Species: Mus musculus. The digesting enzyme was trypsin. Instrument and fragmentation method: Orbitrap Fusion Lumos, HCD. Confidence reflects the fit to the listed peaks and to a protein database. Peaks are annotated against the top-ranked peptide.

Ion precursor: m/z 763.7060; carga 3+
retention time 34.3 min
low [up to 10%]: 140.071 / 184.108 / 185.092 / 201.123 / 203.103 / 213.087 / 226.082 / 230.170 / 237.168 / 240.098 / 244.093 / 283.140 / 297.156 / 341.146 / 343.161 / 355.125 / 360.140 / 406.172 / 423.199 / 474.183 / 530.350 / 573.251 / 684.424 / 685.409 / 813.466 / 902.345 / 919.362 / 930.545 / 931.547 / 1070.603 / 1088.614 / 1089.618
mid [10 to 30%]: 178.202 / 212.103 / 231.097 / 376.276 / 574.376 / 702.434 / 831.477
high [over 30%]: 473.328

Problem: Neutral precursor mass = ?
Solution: Result 2288.096 Da; calc: (m/z − 1.00728) × 3.

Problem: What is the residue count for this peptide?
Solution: Its length is 20 residues.

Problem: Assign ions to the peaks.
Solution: 376.276 -> y1 +K[TMT6plex] | 473.328 -> y2 +P | 237.168 -> y2^2 | 574.376 -> y3 +T | 702.434 -> y4 +Q | 831.477 -> y5 +E | 930.545 -> y6 +V | 1088.614 -> y8 +GT | 231.097 -> b2 +TE | 360.140 -> b3 +E | 474.183 -> b4 +N | 573.251 -> b5 +V | 919.362 -> b9 | 684.424 -> y4-H2O | 685.409 -> y4-NH3 | 813.466 -> y5-H2O | 1070.603 -> y8-H2O | 213.087 -> b2-H2O | 902.345 -> b9-NH3 | 203.103 -> a2 | 184.108 -> PN-CO internal | 185.092 -> SP internal | 201.123 -> TV internal | 212.103 -> PN internal | 226.082 -> EN-H2O internal | 244.093 -> EN internal | 283.140 -> PNA internal | 343.161 -> ENV internal | 230.170 -> tag ion | 931.547 -> y6 13C | 1089.618 -> y8 13C

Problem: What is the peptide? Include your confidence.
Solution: {"TEENVSDGSPNAGTVEQTPK[TMT6plex]": "firm, 99%"}

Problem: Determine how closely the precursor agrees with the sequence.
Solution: The calculated m/z is 763.7063, so the error is -0.4 ppm.

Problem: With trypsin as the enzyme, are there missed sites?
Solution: None present.

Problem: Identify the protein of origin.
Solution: Cyclin-dependent kinase inhibitor 1B (Cdkn1b, P46414), residues 170 to 189.

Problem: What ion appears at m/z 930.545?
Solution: The m/z 930.545 peak is y6, meaning the last 6 residues (VEQTPK), charge 1+.